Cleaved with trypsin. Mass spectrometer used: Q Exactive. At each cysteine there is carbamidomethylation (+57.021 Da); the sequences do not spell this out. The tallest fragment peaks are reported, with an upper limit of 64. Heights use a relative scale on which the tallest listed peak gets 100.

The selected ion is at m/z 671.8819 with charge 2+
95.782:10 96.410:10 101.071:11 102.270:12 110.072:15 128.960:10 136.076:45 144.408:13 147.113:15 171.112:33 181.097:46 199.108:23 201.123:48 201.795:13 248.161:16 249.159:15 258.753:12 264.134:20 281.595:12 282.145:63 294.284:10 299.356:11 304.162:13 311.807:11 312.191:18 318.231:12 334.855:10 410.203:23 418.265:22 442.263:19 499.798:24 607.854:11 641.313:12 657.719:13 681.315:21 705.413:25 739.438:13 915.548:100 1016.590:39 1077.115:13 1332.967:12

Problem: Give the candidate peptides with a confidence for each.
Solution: GAPTTPLTSVAVTK (high)

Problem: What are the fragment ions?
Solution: 101.071 [a2], 147.113 [y1], 248.161 [y2], 312.191 [TPL internal], 410.203 [b5-H2O], 418.265 [y4], 499.798 [y10-H2O²⁺], 607.854 [y12²⁺], 705.413 [y7], 915.548 [y9], 1016.590 [y10]

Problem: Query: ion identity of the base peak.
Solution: The peak at m/z 915.548 is assigned to y9, which represents the last 9 residues (PLTSVAVTK), charge 1+.